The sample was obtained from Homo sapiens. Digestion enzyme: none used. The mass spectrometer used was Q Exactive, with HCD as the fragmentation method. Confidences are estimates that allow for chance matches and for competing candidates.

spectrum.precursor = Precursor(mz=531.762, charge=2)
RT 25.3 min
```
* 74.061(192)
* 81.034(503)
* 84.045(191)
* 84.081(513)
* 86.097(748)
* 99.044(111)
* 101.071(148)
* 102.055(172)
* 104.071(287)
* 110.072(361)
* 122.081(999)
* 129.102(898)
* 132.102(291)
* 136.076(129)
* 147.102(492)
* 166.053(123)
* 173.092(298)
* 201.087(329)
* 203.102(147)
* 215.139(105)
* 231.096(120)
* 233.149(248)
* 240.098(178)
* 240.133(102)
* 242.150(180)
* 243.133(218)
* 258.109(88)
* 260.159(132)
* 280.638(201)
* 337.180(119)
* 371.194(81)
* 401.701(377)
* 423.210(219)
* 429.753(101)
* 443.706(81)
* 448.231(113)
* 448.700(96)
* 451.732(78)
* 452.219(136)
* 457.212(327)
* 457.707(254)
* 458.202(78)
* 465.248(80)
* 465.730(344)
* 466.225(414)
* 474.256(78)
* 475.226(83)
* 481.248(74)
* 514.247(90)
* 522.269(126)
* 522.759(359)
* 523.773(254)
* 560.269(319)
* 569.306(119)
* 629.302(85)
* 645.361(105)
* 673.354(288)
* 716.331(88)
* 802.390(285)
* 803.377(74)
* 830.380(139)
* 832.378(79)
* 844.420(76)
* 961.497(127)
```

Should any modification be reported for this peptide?
No, there is none to report.

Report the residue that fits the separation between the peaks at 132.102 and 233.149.
The peaks are 101.047 apart, matching threonine (T) with residue mass 101.048.

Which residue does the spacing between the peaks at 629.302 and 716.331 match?
The observed gap, 87.029, agrees with the residue mass of serine (S), 87.032.

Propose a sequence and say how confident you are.
AEKHYSNTL
Chance of being right: 0.99

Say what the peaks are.
y1 (132.10), y2 (233.15), b2 (201.09), b5 (629.30), b6 (716.33), b7 (830.38), y2-H2O (215.14), y7-NH3^2 (423.21), b4-H2O (448.23), b8-H2O^2 (457.21), b8-NH3^2 (457.71), a2 (173.09), prec-H2O^2 (522.76), imm(T) (74.06), imm(E-H2O) (84.05), imm(K-NH3) (84.08), imm(L/I) (86.10), imm(E) (102.06), imm(H) (110.07), imm(Y) (136.08)